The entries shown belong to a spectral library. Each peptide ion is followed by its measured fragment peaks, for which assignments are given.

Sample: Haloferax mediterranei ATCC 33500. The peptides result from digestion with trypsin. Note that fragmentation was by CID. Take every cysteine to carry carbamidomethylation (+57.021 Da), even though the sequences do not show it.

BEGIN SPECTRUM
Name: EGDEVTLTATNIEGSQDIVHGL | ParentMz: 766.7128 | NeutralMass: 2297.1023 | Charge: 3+
ProductMz	intensity	label
60.053	7
70.065	8
72.079	13	Imm-V
74.059	27	Imm-T
85.047	7
86.095	100	Imm-L/I
87.053	21
87.100	11	Imm-L/I isotope
88.038	14	Imm-D
102.054	32	a1
120.079	8
129.099	10
173.092	16	TA internal
216.094	14
218.149	7
237.135	9	VH internal
243.138	9
245.077	10	DE internal
256.091	7
289.158	16
302.095	8	b3
312.152	9
323.121	8
326.182	23	y3
388.138	10
413.134	25	b4-H2O
425.251	21	y4
432.142	8
466.230	9
512.198	18	b5-H2O
530.198	9
538.333	7	y5
558.265	8
561.304	7
566.398	7
584.312	8	y11^2+
611.328	7
629.861	7
631.256	11	b6
653.364	20	y6
697.837	8
721.401	7
726.319	9	b7-H2O
727.354	9	y14^2+
731.993	31
733.333	7
744.347	16	b7
746.603	8
777.900	10	y15^2+
781.396	7
782.421	7
810.376	9
827.386	9	b8-H2O
842.414	10
868.447	10	y8
869.476	7
884.971	8	y17^2+
898.429	8	b9-H2O
899.946	7
925.476	50	y9
1036.499	10	y10-H2O
1054.516	41	y10
1113.529	7
1131.505	13	b11
END SPECTRUM
How sure: 0.99